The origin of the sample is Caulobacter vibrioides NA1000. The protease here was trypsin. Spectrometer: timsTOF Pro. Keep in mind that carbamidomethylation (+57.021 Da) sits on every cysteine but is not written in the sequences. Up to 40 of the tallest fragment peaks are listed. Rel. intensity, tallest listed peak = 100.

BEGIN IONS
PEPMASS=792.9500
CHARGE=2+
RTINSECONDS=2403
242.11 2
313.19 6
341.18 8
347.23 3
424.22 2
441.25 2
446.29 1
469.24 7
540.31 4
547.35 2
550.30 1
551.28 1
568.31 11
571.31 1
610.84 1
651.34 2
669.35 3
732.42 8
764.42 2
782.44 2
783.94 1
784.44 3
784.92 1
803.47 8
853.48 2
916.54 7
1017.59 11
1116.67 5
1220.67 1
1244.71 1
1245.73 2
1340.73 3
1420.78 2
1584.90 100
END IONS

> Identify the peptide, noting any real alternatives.
PSGVQVTLAGQTVTVK
ID confidence: 99%

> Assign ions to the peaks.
[(242.11, "b3"), (313.19, "a4"), (341.18, "b4"), (347.23, "y3"), (446.29, "y4"), (469.24, "b5"), (540.31, "a6"), (547.35, "y5"), (550.30, "b6-18"), (551.28, "b6-17"), (568.31, "b6"), (651.34, "b7-18"), (669.35, "b7"), (732.42, "y7"), (764.42, "b8-18"), (782.44, "b8"), (783.94, "precursor-18^2"), (784.44, "precursor-17^2"), (803.47, "y8"), (853.48, "b9"), (916.54, "y9"), (1017.59, "y10"), (1116.67, "y11"), (1220.67, "b13-18"), (1244.71, "y12"), (1420.78, "b15-18"), (1584.90, "precursor")]

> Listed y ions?
y3, y4, y5, y7, y8, y9, y10, y11 and y12.